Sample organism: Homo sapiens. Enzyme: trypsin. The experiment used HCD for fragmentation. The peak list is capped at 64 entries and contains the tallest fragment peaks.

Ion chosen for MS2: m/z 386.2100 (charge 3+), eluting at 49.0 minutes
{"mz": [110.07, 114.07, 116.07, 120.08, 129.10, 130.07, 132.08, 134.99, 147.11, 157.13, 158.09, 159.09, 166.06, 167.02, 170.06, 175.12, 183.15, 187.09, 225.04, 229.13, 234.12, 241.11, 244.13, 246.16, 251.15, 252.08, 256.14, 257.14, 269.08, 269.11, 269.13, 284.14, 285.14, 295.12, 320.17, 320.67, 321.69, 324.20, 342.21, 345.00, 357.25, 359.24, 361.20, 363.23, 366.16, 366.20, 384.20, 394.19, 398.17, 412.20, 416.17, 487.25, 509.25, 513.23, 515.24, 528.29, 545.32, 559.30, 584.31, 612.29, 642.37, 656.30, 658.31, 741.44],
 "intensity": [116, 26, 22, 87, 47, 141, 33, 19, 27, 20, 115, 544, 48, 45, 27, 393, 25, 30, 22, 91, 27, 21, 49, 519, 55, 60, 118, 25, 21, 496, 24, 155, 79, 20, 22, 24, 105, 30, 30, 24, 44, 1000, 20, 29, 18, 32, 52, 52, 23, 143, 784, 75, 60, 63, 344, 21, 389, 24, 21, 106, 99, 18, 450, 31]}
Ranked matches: {"MHFVPWLAR": 0.99}
Modifications: none
Monoisotopic mass: 1155.6012 Da
Cleavages seen: 7 of 8
From protein: Large ribosomal subunit protein mL37 (MRPL37, Q9BZE1)
Protein positions: 64-72
Observed mass: 1155.608 Da
Residues whose order the peaks leave open: M1-H2
Fragment ions: 110.07 Imm-H, 120.08 Imm-F, 158.09 y1-NH3, 159.09 Imm-W, 175.12 y1, 229.13 y2-NH3, 241.11 a2, 246.16 y2, 256.14 internal PW-CO, 269.11 b2, 284.14 internal PW, 285.14 internal HF, 321.69 y5 2+, 342.21 y3-NH3, 359.24 y3, 384.20 internal HFV, 398.17 b3-H2O, 416.17 b3, 487.25 a4, 515.24 b4, 528.29 y4-NH3, 545.32 y4, 612.29 b5, 642.37 y5, 741.44 y6